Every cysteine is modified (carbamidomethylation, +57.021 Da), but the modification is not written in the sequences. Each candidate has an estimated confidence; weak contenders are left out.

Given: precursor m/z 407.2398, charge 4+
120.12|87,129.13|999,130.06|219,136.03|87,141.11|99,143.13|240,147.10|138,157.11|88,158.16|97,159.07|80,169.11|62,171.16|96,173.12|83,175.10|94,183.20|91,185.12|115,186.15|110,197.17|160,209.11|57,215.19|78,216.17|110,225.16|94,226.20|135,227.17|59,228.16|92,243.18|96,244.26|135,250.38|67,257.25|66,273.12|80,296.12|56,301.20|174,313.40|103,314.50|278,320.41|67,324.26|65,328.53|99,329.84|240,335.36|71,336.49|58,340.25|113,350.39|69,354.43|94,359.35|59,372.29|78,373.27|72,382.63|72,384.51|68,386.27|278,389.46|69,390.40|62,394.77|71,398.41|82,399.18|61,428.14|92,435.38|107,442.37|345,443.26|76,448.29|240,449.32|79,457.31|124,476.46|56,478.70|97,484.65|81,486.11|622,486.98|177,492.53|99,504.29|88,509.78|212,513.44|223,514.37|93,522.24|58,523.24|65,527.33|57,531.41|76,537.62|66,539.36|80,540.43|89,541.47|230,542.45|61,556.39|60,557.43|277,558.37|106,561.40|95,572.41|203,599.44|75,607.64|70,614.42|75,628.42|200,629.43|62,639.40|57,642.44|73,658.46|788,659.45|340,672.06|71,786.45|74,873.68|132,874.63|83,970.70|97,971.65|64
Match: VANKKDPSKPLFGPK (confidence 0.99)
Modifications: none
Theoretical neutral mass: 1624.9301 Da
Precursor error: +0.0 ppm
Intensity explained: 44%
Precursor neutral mass: 1624.930 Da
Order not shown by the fragments: V1-A2, N3-K4, S8-K9
Ion assignments: y1 = 147.10, y2 = 244.26, y3 = 301.20, y4 = 448.29, y5 = 561.40, y6 = 658.46, y6++ = 329.84, y8 = 873.68, y9 = 970.70, y11++ = 607.64, b2 = 171.16, b5 = 541.47, y1-H2O = 129.13, y2-H2O = 226.20, b6-NH3 = 639.40, a3 = 257.25, a5 = 513.44, a6 = 628.42, a2 or b3++ = 143.13, y9++ or y13+++ = 486.11, imm. F = 120.12, y4 13C = 449.32, b5 13C = 542.45, y6 13C = 659.45, y8 13C = 874.63, y9 13C = 971.65

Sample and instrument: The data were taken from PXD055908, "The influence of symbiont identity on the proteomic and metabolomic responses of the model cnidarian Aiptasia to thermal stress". Sample organism: Exaiptasia diaphana. Sample details: material: host tissue fraction (symbionts removed). Protease used: trypsin. Instrument used: Orbitrap Fusion Lumos. Fragmentation used: HCD. Low-resolution MS/MS; allow 0.5 m/z on fragment masses.